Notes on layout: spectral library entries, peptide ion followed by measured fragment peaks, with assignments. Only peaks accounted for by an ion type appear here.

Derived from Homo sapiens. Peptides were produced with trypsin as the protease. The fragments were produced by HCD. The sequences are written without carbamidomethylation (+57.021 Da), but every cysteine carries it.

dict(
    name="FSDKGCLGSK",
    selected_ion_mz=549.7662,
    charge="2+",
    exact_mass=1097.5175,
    mz=[120.081,129.102,130.086,133.043,147.113,207.113,234.145,235.108,244.130,291.167,366.201,375.202,404.255,476.235,540.758,603.294,621.303,749.393,864.415],
    RelativeIntensity=[0.75,1.00,0.07,0.03,0.24,0.23,0.14,0.11,0.05,0.17,0.04,0.11,0.04,0.21,0.06,0.04,0.43,0.18,0.16],
    ann=["immonium F","y1-H2O","y1-NH3","immonium C(cam)","y1","a2","y2","b2","internal DK","y3","y7-H2O^2","y7^2","y4","y9^2","parent-H2O^2","y6-H2O","y6","y7","y8"]
)
Confidence: 0.99

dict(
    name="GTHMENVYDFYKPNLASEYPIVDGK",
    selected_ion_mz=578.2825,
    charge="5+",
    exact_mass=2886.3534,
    mz=[102.056,104.054,110.072,120.082,129.103,130.087,136.076,147.114,183.150,186.125,187.109,199.072,204.135,211.145,212.104,217.083,235.109,251.104,263.104,279.099,296.137,310.214,314.688,319.163,325.189,376.657,385.171,396.226,400.221,418.232,425.242,426.168,427.178,453.286,531.317,556.221,628.370,653.240,670.264,752.309,769.333,791.435,848.876,932.395,1007.510,1047.422,1357.560],
    RelativeIntensity=[0.09,0.02,0.04,0.10,0.11,0.02,1.00,0.03,0.10,0.05,0.04,0.04,0.19,0.08,0.04,0.05,0.06,0.03,0.02,0.06,0.05,0.02,0.23,0.10,0.05,0.02,0.02,0.04,0.02,0.16,0.07,0.02,0.03,0.03,0.08,0.03,0.28,0.02,0.08,0.03,0.15,0.04,0.02,0.02,0.04,0.02,0.02],
    ann=["immonium E","immonium M","immonium H","immonium F","y1-H2O","y1-NH3","immonium Y","y1","internal PI-CO","y2-H2O","y2-NH3","internal SE-H2O","y2","internal PI","internal PN","internal SE","internal DF-CO","internal YD-CO","internal DF","internal YD","b3","internal PIV","y6^2","y3","internal PNL","b7-NH3^2","b7^2","internal PNLA","y4-H2O","y4","internal PIVD","internal YDF","b4","internal KPNL","y5","b5","y6","b6-NH3","b6","b7-NH3","b7","y7","b14^2","b8","y9","b9","b11"]
)
Confidence: 0.99

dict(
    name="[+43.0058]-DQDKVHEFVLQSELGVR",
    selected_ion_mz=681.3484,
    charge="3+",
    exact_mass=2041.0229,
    mz=[101.071,102.056,110.072,120.081,175.119,331.210,383.678,386.204,444.293,448.199,521.735,571.266,573.337,629.290,660.369,771.404,788.428,901.512,1000.579,1147.651],
    RelativeIntensity=[0.22,0.17,0.45,0.68,0.46,0.13,0.21,0.25,0.29,0.86,0.39,0.20,0.21,0.17,0.99,0.27,0.95,1.00,0.34,0.13],
    ann=["immonium Q","immonium E","immonium H","immonium F","y1","y3","b6^2","y7-NH3^2","y4","b7^2","b8^2","b9^2","y5","b5","y6","y7-NH3","y7","y8","y9","y10"]
)
Confidence: 0.99

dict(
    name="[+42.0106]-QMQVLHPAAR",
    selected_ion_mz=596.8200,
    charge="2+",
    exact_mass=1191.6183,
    mz=[110.071,143.082,171.076,175.119,200.139,228.134,260.106,276.156,302.116,359.173,397.220,414.246,430.175,446.261,501.250,511.782,529.243,551.304,642.326,664.389,751.391,763.458,779.382,874.491,891.517,1022.551],
    RelativeIntensity=[0.13,0.14,0.85,0.16,0.10,0.08,0.50,0.03,0.16,0.12,0.10,1.00,0.35,0.08,0.04,0.23,0.37,0.67,0.09,0.75,0.03,0.53,0.08,0.07,0.31,0.34],
    ann=["immonium H","a1","b1","y1","internal QV-CO","internal QV","internal MQ","y5^2","b2","internal MQV","y4-NH3","y4","b3","y8^2","b9-NH3^2","y9^2","b4","y5","b5","y6","a6","y7","b6","y8-NH3","y8","y9"]
)
Confidence: 0.90